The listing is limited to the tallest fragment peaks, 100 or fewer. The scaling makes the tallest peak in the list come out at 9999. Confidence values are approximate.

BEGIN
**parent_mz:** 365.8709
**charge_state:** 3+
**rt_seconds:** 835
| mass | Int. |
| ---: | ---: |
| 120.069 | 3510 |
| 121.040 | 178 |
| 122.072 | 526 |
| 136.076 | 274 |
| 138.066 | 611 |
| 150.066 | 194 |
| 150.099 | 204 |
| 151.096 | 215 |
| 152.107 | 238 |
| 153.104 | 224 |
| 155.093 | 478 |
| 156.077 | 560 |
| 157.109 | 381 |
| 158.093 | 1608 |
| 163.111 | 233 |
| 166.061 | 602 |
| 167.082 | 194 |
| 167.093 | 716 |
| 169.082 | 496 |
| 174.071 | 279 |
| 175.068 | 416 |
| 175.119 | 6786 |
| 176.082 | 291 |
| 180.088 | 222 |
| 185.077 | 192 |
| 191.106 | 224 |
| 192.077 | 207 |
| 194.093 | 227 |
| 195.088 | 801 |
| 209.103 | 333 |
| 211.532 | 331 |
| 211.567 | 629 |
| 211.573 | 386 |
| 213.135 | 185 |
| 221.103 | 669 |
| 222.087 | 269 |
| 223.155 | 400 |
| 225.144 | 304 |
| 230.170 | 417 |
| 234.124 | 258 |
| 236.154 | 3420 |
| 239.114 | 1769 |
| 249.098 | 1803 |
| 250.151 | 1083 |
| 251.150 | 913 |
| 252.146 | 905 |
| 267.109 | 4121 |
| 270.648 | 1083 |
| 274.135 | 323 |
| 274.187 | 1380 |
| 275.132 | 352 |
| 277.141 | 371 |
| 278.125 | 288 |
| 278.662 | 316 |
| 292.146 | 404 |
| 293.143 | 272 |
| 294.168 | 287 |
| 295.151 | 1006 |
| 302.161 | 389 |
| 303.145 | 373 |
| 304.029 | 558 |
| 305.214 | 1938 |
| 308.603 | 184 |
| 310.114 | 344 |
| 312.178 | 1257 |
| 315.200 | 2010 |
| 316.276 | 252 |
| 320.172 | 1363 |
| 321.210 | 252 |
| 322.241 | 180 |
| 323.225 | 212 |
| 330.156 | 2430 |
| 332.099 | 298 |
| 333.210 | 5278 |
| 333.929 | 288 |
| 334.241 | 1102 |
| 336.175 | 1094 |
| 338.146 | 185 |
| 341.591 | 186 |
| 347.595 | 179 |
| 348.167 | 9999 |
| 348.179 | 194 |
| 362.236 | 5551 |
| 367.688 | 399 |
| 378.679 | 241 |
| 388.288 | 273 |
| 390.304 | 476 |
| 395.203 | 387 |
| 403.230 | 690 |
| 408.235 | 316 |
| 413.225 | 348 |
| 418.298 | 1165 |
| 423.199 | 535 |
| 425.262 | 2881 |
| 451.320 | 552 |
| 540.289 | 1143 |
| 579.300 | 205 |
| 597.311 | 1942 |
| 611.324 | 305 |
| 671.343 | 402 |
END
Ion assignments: y1+ = 175.119, y2+ = 312.178, y3+ = 425.262, y3++ = 213.135, y4+ = 540.289, y4++ = 270.648, y5+ = 597.311, y6++ = 367.688, b1+ = 362.236, b2++ = 250.151, b3++ = 278.662, b4+ = 671.343, b4++ = 336.175, y1-H2O+ = 157.109, y1-NH3+ = 158.093, y2-H2O+ = 294.168, y2-NH3+ = 295.151, y3-NH3+ = 408.235, y5-H2O+ = 579.300, a1+ = 334.241, internal HGD = 310.114, internal HGDL = 423.199, whole tag = 305.214
Peptide matches:
- [TMTpro]-GHGDLHR | almost certain, 99%
PTMs: a TMTpro tag on the N-terminus
Formula: C40[13C]7H75N15[15N]2O13
Theoretical neutral mass: 1094.5906 Da
Error: +0.3 ppm
Bond coverage: 6 of 6
Measured neutral mass: 1094.591 Da
Cleavage: one end was not made by the enzyme

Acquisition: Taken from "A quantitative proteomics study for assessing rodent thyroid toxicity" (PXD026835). Derived from Rattus norvegicus. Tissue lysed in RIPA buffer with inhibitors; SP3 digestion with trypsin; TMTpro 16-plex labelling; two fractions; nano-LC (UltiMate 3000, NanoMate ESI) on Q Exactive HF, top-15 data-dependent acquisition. Sample details: strain: Wistar (RjHan:WI), male; material: liver; fraction: 1. The protease used was trypsin. Instrument = Q Exactive HF; fragmentation = HCD.